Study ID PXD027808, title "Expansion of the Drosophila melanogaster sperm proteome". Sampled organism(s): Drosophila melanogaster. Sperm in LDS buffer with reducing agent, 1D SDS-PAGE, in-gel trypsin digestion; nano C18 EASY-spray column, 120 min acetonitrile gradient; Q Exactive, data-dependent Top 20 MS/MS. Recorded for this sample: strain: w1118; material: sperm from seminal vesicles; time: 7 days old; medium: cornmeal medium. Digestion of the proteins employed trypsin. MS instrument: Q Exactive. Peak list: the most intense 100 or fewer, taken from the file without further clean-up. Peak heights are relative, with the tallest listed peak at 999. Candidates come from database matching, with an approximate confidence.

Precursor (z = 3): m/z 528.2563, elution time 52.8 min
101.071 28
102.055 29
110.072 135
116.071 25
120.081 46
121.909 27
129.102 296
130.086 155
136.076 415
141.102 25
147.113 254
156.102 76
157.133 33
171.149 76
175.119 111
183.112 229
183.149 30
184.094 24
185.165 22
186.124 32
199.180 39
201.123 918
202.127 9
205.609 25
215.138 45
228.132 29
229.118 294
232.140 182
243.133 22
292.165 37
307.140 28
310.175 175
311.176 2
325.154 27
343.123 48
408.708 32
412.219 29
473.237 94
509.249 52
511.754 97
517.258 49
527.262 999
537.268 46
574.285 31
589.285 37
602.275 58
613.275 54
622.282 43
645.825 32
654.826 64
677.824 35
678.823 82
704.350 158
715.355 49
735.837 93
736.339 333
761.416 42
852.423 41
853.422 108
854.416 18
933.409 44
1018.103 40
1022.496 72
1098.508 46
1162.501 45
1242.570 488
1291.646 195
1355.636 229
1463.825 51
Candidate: LDINM(ox)QHLEYYK (0.99)
Modifications: oxidation on M5
Error: -1.7 ppm
Explained intensity: 39%
Cleavages seen: 7 of 11
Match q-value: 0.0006
From protein: Male fertility factor kl5 (kl-5, Q5LJN5)
Position in protein: 379-390
Precursor neutral mass: 1581.747 Da
Labelled peaks: 101.071: imm. Q, 102.055: imm. E, 110.072: imm. H, 129.102: y1-H2O, 130.086: y1-NH3, 136.076: imm. Y, 147.113: y1, 201.123: a2, 202.127: a2 isotope, 229.118: b2, 292.165: y2-H2O, 310.175: y2, 311.176: y2 isotope, 473.237: y3, 602.275: y4, 645.825: y10-CH4SO 2+, 677.824: y10 2+, 715.355: y5, 852.423: y6